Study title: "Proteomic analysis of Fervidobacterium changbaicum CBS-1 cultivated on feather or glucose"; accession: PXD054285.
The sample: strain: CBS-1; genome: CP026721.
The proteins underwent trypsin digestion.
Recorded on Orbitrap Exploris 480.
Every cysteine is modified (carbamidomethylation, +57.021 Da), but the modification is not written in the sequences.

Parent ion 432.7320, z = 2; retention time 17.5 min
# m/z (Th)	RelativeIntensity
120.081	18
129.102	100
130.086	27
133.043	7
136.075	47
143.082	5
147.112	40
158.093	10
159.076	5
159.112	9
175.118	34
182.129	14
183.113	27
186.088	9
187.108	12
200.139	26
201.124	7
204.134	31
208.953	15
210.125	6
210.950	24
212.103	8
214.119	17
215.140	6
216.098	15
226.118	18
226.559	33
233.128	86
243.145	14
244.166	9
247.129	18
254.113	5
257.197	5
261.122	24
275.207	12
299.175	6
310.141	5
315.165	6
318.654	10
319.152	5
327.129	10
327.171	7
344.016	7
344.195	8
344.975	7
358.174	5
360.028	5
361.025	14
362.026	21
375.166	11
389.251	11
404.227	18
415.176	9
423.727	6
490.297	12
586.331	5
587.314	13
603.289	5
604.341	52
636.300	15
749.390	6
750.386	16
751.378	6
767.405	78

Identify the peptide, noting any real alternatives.
PYNTNKK
Confidence: almost certain, 99%

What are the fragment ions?
y1-H2O at 129.10; y1-NH3 at 130.09; imm Y at 136.08; y1 at 147.11; a2 at 233.13; y2-H2O at 257.20; b2 at 261.12; y2 at 275.21; int TNK at 344.20; b3 at 375.17; y3 at 389.25; precursor-H2O^2 at 423.73; y4 at 490.30; y5-H2O at 586.33; y5-NH3 at 587.31; y5 at 604.34; y6-H2O at 749.39; y6 at 767.41

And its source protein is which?
Peptidase S8 (CBS1_04240, A0ABX5QRB4), residues 603 to 609.

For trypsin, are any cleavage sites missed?
Yes: after K6 (1 in all).

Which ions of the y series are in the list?
y1, y2, y3, y4, y5 and y6.

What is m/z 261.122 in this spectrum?
The ion b2 accounts for m/z 261.122: the first 2 residues (PY), charge 1+.